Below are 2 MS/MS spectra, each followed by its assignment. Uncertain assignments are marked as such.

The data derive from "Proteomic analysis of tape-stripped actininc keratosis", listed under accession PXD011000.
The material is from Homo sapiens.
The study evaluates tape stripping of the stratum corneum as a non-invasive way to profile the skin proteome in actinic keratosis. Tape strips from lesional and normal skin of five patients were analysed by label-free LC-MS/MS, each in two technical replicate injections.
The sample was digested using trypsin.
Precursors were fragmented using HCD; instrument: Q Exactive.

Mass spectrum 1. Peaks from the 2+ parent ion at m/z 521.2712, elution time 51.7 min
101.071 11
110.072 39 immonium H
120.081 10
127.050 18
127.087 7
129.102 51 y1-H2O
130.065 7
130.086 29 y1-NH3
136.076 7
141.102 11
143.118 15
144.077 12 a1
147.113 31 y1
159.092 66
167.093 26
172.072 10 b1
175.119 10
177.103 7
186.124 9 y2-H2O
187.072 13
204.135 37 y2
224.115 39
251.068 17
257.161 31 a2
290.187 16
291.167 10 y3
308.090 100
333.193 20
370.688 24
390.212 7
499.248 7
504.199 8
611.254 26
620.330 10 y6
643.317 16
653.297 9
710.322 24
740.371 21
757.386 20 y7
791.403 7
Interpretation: [Carbamidomethyl]-NLHSEISGK
Confidence: fairly high, 85%
Modifications: carbamidomethylation on the N-terminus | Elemental formula: C43H72N14O16 | Bonds covered: 6 of 8 | Protein: Desmoplakin (DSP, P15924) | Neutral mass: 1040.528 Da | Residues the ladder does not order: S4-I6

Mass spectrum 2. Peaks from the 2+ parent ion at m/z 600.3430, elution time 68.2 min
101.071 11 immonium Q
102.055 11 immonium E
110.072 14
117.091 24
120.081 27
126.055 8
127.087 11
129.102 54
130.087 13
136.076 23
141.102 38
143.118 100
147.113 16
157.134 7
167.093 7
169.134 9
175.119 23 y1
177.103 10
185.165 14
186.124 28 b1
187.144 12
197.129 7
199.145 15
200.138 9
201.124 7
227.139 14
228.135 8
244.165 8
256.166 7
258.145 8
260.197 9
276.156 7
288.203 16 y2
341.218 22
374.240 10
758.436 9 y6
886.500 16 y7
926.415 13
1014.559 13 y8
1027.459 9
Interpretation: [Carbamidomethyl]-KQQLEVELR
Confidence: low, 55%
Other candidates: K[Carbamidomethyl]QQLEVELR [very low, 30%]
These differ only in where the modification sits.
Protein: Desmoplakin (DSP, P15924) | Neutral mass: 1198.671 Da